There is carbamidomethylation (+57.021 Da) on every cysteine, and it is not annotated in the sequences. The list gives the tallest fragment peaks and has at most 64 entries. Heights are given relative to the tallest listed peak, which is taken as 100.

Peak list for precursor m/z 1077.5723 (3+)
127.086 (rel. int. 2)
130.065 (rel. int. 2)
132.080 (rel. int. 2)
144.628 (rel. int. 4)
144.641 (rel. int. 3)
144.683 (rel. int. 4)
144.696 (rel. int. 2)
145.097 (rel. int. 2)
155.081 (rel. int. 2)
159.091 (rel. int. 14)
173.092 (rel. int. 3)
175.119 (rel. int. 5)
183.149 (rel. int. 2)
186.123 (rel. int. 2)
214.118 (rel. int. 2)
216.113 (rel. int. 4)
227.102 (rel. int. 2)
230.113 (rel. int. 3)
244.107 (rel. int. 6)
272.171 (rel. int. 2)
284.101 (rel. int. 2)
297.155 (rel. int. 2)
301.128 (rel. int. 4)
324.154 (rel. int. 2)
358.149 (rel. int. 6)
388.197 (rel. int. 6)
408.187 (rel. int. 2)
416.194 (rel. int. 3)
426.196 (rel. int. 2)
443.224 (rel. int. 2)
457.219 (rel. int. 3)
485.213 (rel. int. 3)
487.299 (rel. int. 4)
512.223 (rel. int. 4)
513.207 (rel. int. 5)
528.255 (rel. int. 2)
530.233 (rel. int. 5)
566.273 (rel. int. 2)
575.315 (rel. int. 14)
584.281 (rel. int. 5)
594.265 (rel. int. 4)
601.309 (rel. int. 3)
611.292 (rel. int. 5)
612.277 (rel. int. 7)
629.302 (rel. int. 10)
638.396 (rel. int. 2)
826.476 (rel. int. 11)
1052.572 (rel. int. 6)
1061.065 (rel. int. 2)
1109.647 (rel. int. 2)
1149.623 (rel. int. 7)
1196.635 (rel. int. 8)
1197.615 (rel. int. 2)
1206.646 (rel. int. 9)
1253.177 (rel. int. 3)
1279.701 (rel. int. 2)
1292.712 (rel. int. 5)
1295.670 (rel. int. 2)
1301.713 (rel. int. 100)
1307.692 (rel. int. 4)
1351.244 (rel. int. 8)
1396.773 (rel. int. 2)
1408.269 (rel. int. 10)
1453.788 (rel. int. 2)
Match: TAGWNVPIGTLRPFLNWTGPPEPIEAAVAR, probability 0.99
Mods: none; Elemental formula: C150H228N40O40; Mass error: -2.7 ppm; Explained intensity: 84%; Bond coverage: 15 of 29; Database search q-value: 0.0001; Protein match: Lactotransferrin (LTF, P02788); Observed mass: 3229.695 Da
Peaks accounted for:
| m/z | ion |
|---|---|
| 175.119 | y(1)+ |
| 487.299 | y(5)+ |
| 826.476 | y(8)+ |
| 1052.572 | y(10)+ |
| 1149.623 | y(11)+ |
| 575.315 | y(11)++ |
| 1206.646 | y(12)+ |
| 1307.692 | y(13)+ |
| 1061.065 | y(19)++ |
| 1196.635 | y(22)++ |
| 1253.177 | y(23)++ |
| 1301.713 | y(24)++ |
| 1351.244 | y(25)++ |
| 1408.269 | y(26)++ |
| 173.092 | b(2)+ |
| 230.113 | b(3)+ |
| 416.194 | b(4)+ |
| 530.233 | b(5)+ |
| 629.302 | b(6)+ |
| 1292.712 | y(24)-H2O++ |
| 155.081 | b(2)-H2O+ |
| 512.223 | b(5)-H2O+ |
| 513.207 | b(5)-NH3+ |
| 611.292 | b(6)-H2O+ |
| 612.277 | b(6)-NH3+ |
| 145.097 | a(2)+ |
| 388.197 | a(4)+ |
| 601.309 | a(6)+ |
| 186.123 | internal NV-CO |
| 214.118 | internal NV |
| 216.113 | internal GW-CO |
| 227.102 | internal PE |
| 244.107 | internal GW |
| 301.128 | internal WN |
| 324.154 | internal PPE |
| 358.149 | internal GWN |
| 457.219 | internal GWNV |
| 638.396 | internal PIGTLR |
| 159.091 | immonium W |

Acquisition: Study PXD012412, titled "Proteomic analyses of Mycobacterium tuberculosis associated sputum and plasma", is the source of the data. The study covers Mycobacterium tuberculosis and Homo sapiens. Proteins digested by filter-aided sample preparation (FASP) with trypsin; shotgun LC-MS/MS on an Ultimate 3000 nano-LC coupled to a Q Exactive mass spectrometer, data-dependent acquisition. Experimental condition: extract: FASP tryptic digest. Digestion enzyme: trypsin. The instrument in this experiment was Q Exactive; ions were fragmented by HCD.